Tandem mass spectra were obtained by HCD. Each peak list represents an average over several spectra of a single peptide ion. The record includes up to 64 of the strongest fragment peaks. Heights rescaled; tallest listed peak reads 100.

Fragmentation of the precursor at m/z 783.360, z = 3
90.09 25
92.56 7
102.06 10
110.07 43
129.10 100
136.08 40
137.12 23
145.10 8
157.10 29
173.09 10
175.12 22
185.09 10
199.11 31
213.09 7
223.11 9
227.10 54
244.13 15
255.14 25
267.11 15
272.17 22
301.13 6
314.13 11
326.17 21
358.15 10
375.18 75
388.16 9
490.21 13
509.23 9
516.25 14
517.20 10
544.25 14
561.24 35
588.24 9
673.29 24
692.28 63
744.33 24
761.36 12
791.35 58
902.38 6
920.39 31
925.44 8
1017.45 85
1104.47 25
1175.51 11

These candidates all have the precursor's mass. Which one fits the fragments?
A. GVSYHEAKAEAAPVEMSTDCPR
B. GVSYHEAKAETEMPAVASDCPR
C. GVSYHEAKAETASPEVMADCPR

Which one? C, GVSYHEAKAETASPEVMADCPR. Counting the matched b and y ions gives 9 for A, 10 for B and 17 for C.

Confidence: firm
Ion assignments:
ion	m/z
a2	129.10
y9	1017.45
y3	375.18
y6	692.28
y7	791.35
int(PE)	227.10
Imm-H	110.07
Imm-Y	136.08
y5	561.24
y8	920.39
int(PE-28)	199.11
b2	157.10
y10	1104.47
y2-17	255.14
b6	673.29
b7	744.33
y1	175.12
y2	272.17
int(PEV)	326.17
b3	244.13
int(HE)	267.11
b5	544.25
a5	516.25
y4	490.21
y11	1175.51
int(SPE)	314.13
int(TA)	173.09
int(SYHE)	517.20
int(SP)	185.09
Imm-E	102.06
y3-17	358.15
y9(2+)	509.23
int(SYH)	388.16
b9-18	925.44
int(TA-28)	145.10
int(YH)	301.13
y8-18	902.38